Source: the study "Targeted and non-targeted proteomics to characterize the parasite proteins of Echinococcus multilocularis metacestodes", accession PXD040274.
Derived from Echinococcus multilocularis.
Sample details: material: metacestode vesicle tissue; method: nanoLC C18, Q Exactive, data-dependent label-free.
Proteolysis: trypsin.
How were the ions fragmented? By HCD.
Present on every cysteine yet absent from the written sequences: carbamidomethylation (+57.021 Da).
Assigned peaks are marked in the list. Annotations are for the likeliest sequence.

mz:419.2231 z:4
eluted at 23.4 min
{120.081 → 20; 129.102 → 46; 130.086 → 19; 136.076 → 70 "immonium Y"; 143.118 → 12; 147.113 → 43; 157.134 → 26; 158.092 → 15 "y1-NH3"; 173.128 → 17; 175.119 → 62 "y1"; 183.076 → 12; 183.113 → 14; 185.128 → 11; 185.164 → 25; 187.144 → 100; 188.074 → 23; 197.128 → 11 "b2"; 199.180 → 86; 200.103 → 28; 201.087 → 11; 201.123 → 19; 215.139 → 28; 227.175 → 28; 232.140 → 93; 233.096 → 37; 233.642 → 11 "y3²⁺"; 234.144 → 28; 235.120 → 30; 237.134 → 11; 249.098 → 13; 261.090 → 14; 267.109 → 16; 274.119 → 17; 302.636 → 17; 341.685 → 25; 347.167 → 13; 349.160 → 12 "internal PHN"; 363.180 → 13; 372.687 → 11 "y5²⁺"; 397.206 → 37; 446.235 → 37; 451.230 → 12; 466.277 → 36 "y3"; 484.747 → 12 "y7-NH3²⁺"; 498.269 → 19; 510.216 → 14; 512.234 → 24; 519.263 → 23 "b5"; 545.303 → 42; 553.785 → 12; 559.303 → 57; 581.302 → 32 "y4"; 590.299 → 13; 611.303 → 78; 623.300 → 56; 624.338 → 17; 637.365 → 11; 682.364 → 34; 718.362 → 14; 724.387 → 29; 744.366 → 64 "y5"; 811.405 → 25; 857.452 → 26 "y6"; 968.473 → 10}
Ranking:
#1 VPHNAVAQIYDYKR	0.99
Chemical formula: C76H116N22O21
Calculated monoisotopic mass: 1672.8685 Da
Mass error: -3.1 ppm
Intensity explained: 21%
Bond coverage: 7 of 13
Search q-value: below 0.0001
Residues the ladder does not order: V1-P2, H3-A5, V6-Q8, Y12-K13
Probable co-eluting peptide: LLVDYSK (2+, m/z 419.24): y1 147.11, b2 227.18, y2 234.14, y3 397.21, y4 512.23, y5 611.30, y6 724.39